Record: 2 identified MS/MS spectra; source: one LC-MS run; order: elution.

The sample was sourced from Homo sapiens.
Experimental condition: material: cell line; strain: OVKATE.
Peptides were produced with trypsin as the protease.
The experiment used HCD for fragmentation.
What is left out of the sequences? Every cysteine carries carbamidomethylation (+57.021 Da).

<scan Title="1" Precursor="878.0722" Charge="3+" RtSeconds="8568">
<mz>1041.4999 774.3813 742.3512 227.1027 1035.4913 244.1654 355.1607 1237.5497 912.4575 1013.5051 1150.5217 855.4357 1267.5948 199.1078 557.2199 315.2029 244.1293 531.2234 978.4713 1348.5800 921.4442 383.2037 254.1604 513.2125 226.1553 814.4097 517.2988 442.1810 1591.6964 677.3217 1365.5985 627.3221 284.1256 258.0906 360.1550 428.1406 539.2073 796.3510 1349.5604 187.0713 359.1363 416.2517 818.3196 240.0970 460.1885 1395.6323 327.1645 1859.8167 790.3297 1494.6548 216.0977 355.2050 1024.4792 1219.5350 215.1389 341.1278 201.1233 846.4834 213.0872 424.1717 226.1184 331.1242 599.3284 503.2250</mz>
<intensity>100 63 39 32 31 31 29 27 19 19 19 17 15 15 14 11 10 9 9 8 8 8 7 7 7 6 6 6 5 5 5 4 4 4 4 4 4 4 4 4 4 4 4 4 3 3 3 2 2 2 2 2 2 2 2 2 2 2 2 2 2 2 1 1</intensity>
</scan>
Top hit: PREPFDLGEPEQSN(deam)GGFPCTTAPK
Conf.: 0.98
Precursor mass error: +1.4 ppm; Stretches of unproven order: P1-R2, P4-F5, P23-K24
Fragment matches: 1041.4999 b9, 774.3813 y7, 742.3512 b6, 227.1027 internal EP, 1035.4913 y10, 244.1654 y2, 355.1607 internal PEQ, 1237.5497 y12, 912.4575 b8, 1013.5051 a9, 1150.5217 y11, 855.4357 b7, 1267.5948 b11, 199.1078 internal EP-CO, 557.2199 internal PEQSN(deam), 315.2029 y3, 531.2234 internal PCTTA, 978.4713 y9, 1348.5800 y13-NH3, 921.4442 y8, 383.2037 b3, 254.1604 b2, 226.1553 y2-H2O, 517.2988 y5, 1591.6964 y15, 677.3217 y6, 1365.5985 y13, 627.3221 b5, 284.1256 internal GEP, 258.0906 internal PC, 360.1550 internal PFD, 796.3510 y15 2+, 187.0713 internal GE, 359.1363 internal PCT, 416.2517 y4, 460.1885 internal PCTT, 1494.6548 y14, 216.0977 internal QS, 355.2050 a3, 1024.4792 b9-NH3, 1219.5350 y12-H2O, 341.1278 internal PCT-H2O, 331.1242 internal QSN(deam), 599.3284 a5

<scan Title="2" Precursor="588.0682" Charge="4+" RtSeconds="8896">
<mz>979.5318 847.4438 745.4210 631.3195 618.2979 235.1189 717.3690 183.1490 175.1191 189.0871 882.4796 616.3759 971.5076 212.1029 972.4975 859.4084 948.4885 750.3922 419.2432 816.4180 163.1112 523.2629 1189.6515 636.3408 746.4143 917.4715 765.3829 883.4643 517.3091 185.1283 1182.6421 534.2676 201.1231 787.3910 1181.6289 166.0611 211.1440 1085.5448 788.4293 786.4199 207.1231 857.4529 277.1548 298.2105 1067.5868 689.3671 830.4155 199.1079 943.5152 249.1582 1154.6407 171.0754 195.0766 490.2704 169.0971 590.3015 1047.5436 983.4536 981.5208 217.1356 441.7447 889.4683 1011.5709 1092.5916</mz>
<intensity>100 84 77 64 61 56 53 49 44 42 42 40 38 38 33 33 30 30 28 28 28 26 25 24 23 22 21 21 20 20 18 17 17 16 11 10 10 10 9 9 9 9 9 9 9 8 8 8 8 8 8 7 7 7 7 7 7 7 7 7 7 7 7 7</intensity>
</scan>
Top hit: TSNASRPNFLAPLPHEVTQLR selected as M+1
Conf.: 0.90
Stretches of unproven order: T1-S2, N3-L13, T18-L20
Fragment matches: 979.5318 y8, 745.4210 y6, 175.1191 y1, 189.0871 b2, 882.4796 y7, 616.3759 y5, 517.3091 y4, 171.0754 b2-H2O, 490.2704 y8 2+, 441.7447 y7 2+
Probably mixed in: RGFQEVVTPNIFNSR (3+), giving 523.2629 y4, 618.2979 b5, 717.3690 b6, 750.3922 y6, 847.4438 y7, 948.4885 y8